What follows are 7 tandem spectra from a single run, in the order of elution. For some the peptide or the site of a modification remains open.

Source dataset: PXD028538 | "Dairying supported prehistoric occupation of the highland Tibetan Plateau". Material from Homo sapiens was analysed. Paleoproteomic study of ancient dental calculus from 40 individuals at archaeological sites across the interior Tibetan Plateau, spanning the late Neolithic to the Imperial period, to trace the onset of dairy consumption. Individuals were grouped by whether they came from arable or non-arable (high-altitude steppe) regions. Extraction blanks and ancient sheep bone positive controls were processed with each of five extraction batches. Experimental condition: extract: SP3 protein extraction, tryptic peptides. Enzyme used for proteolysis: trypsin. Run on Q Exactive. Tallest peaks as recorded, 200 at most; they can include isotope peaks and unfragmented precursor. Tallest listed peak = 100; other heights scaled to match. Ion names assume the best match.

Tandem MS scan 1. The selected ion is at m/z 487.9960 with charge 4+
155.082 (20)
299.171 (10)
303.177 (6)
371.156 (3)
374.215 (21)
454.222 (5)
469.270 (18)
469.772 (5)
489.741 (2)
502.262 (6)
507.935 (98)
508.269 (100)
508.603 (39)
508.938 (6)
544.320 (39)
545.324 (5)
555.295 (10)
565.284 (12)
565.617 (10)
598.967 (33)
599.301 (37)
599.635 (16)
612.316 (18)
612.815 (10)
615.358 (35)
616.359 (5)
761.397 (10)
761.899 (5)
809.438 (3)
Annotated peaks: 155.082: b2, 299.171: internal-P(+15.99)GK, 303.177: y3, 371.156: internal-PTGD, 374.215: y4, 469.270: y10++, 469.772: y10++ isotope, 507.935: y16+++, 508.269: y16+++ isotope, 508.603: y16+++ 2nd isotope, 508.938: y16+++ 3rd isotope, 544.320: y6, 545.324: y6 isotope, 555.295: y12++, 565.284: y18+++, 565.617: y18+++ isotope, 598.967: y19+++, 599.301: y19+++ isotope, 599.635: y19+++ 2nd isotope, 612.316: y13++, 612.815: y13++ isotope, 615.358: y7, 616.359: y7 isotope, 761.397: y16++, 761.899: y16++ isotope, 809.438: y9
Rank 1: GPTGDP(+15.99)GKNGDKGHAGLAGAR 70%

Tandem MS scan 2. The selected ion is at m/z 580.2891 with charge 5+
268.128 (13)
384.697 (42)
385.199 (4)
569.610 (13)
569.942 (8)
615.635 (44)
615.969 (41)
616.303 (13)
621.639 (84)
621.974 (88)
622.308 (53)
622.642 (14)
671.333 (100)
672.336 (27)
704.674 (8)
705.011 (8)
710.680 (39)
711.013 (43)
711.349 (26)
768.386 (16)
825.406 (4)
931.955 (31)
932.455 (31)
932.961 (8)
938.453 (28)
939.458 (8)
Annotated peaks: 268.128: internal-GPP(+15.99), 384.697: y8++, 385.199: y8++ isotope, 569.610: b18+++, 569.942: b18+++ isotope, 621.639: b20+++, 621.974: b20+++ isotope, 622.308: b20+++ 2nd isotope, 622.642: b20+++ 3rd isotope, 671.333: y7, 672.336: y7 isotope, 710.680: b23+++, 711.013: b23+++ isotope, 711.349: b23+++ 2nd isotope, 768.386: y8, 825.406: y9, 931.955: b20++, 932.455: b20++ isotope, 932.961: b20++ 2nd isotope, 938.453: y10, 939.458: y10 isotope
Rank 1: EGGKGPRGETGPAGRP(+15.99)GEVGPP(+15.99)GPP(+15.99)GPAGEK 30%

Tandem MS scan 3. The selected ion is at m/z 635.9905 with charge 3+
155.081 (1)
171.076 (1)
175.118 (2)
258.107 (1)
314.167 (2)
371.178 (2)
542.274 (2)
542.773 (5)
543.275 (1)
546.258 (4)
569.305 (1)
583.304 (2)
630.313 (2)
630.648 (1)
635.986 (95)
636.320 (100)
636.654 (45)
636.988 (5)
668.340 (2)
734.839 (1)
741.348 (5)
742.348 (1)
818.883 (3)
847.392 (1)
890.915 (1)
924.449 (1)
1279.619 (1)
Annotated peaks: 155.081: internal-GP, 171.076: internal-P(+15.99)G, 175.118: y1, 314.167: b6++, 371.178: y7++, 583.304: b12++, 630.313: precursor-NH3+++, 630.648: precursor-NH3+++ isotope, 635.986: precursor+++, 636.320: precursor+++ isotope, 636.654: precursor+++ 2nd isotope, 636.988: precursor+++ 3rd isotope, 668.340: b14++, 741.348: y7, 742.348: y7 isotope, 1279.619: y13
Rank 1: RGARGEP(+15.99)GPTGLP(+15.99)GPP(+15.99)GER 35%

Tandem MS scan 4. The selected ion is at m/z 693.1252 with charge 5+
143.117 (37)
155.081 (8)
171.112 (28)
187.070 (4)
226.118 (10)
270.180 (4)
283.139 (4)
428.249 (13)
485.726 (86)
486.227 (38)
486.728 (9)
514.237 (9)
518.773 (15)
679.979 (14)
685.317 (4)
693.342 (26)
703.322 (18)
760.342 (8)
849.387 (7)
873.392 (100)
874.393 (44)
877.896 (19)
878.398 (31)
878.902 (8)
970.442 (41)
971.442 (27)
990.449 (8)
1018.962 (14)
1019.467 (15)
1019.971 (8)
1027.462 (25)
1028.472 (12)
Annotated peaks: 143.117: a2, 155.081: internal-GP, 171.112: b2, 187.070: internal-GE, 226.118: internal-PQ, 270.180: b3, 283.139: internal-GPQ, 485.726: y10++, 486.227: y10++ isotope, 486.728: y10++ 2nd isotope, 514.237: y11++, 685.317: y7-H2O, 703.322: y7, 760.342: y8, 873.392: y9, 874.393: y9 isotope, 970.442: y10, 971.442: y10 isotope, 1027.462: y11, 1028.472: y11 isotope
Rank 1: GLVGEP(+15.99)GPAGSKGESGNKGEP(+15.99)GSAGPQGPP(+15.99)GPSGEEGK 30%

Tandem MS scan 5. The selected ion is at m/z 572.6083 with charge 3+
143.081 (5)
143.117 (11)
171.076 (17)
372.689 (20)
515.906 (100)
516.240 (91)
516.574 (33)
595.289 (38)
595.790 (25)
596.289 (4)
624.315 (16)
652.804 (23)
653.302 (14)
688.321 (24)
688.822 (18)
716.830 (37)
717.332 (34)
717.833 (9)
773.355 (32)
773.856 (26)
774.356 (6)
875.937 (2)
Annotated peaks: 143.081: internal-P(+15.99)G-CO, 143.117: a2, 171.076: internal-P(+15.99)G, 515.906: y16+++, 516.240: y16+++ isotope, 516.574: y16+++ 2nd isotope, 595.289: y12++, 595.790: y12++ isotope, 596.289: y12++ 2nd isotope, 652.804: y13++, 653.302: y13++ isotope, 688.321: y14++, 688.822: y14++ isotope, 716.830: y15++, 717.332: y15++ isotope, 717.833: y15++ 2nd isotope, 773.355: y16++, 773.856: y16++ isotope, 774.356: y16++ 2nd isotope
Rank 1: GLP(+15.99)GADGRAGVM(+15.99)GP(+15.99)P(+15.99)GSR 40%

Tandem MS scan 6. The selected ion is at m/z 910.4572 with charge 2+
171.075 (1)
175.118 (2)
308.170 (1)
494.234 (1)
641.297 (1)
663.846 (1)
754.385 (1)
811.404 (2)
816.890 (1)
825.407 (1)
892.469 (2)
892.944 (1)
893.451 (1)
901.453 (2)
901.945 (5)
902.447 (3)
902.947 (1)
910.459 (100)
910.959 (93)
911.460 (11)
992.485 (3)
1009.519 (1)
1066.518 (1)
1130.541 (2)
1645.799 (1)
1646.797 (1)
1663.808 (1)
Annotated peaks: 171.075: internal-P(+15.99)G, 175.118: y1, 308.170: b3, 494.234: b5, 641.297: b6, 663.846: y13++, 811.404: b8, 816.890: y16-NH3++, 825.407: y16++, 901.453: precursor-H2O++, 901.945: precursor-NH3++, 902.447: precursor-NH3++ isotope, 902.947: precursor-NH3++ 2nd isotope, 910.459: precursor++, 910.959: precursor++ isotope, 911.460: precursor++ 2nd isotope, 992.485: y10-NH3, 1009.519: y10, 1645.799: b17, 1646.797: b17 isotope
Rank 1: GLHGEFGLP(+15.99)GPAGPRGER 30%

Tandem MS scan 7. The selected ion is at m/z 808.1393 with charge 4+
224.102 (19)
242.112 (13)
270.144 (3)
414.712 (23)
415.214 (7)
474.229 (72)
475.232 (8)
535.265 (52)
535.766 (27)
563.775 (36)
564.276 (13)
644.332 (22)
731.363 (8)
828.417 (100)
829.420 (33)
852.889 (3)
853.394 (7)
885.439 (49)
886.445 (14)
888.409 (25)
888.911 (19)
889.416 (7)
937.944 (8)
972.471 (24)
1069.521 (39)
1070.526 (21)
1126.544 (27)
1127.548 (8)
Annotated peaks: 224.102: b3-H2O, 242.112: b3, 270.144: internal-P(+15.99)GV, 414.712: y8++, 415.214: y8++ isotope, 474.229: y4, 475.232: y4 isotope, 535.265: y11++, 535.766: y11++ isotope, 563.775: y12++, 564.276: y12++ isotope, 644.332: y6, 731.363: y7, 828.417: y8, 829.420: y8 isotope, 852.889: b19++, 885.439: y9, 886.445: y9 isotope, 888.409: b20++, 888.911: b20++ isotope, 889.416: b20++ 2nd isotope, 937.944: b21++, 972.471: y10, 1069.521: y11, 1070.526: y11 isotope, 1126.544: y12, 1127.548: y12 isotope
Rank 1: GPSGPP(+15.99)GP(+15.99)DGNKGEP(+15.99)GVVGAVGTAGPSGPSGLP(+15.99)GER 15%; or GPSGP(+15.99)P(+15.99)GPDGNKGEP(+15.99)GVVGAVGTAGPSGPSGLP(+15.99)GER 15%
The doubt is over which residue is modified.